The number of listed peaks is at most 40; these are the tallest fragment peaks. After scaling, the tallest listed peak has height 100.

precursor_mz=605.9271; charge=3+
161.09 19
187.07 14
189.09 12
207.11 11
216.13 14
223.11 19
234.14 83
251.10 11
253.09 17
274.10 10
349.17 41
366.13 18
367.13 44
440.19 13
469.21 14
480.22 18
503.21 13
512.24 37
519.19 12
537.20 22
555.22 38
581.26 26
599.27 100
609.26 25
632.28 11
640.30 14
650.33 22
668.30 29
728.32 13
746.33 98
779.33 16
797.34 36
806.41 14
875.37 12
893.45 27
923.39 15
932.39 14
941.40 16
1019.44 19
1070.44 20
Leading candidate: STGGHDLESGEFSYDSK [confident]
Molecular formula: C76H110N20O32
Precursor mass error: -0.0 ppm
Explained intensity: 86%
Bond coverage: 12 of 16
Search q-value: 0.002
What each peak is:
234.14 y2 +SK
349.17 y3 +D
512.24 y4 +Y
599.27 y5 +S
746.33 y6 +F
875.37 y7 +E
932.39 y8 +G
1019.44 y9 +S
189.09 b2 +ST
440.19 b5 +GGH
555.22 b6 +D
668.30 b7 +L
797.34 b8 +E
941.40 b10 +SG
1070.44 b11 +E
609.26 b12^2+ +F
216.13 y2-H2O
581.26 y5-H2O
728.32 y6-H2O
537.20 b6-H2O
779.33 b8-H2O
923.39 b10-H2O
161.09 a2
640.30 a7
187.07 int(GE)
223.11 int(SY-CO)
251.10 int(SY)
253.09 int(HD)
274.10 int(ESG)
366.13 int(SYD)
367.13 int(GGHD)

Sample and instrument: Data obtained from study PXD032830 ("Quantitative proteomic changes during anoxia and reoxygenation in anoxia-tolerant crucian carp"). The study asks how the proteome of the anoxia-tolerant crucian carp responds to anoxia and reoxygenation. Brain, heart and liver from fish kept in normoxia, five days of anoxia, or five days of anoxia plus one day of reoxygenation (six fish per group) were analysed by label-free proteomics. Sample details: organism: Carassius carassius. Peptides were generated by digestion with trypsin. What were the spectra measured on? Q Exactive.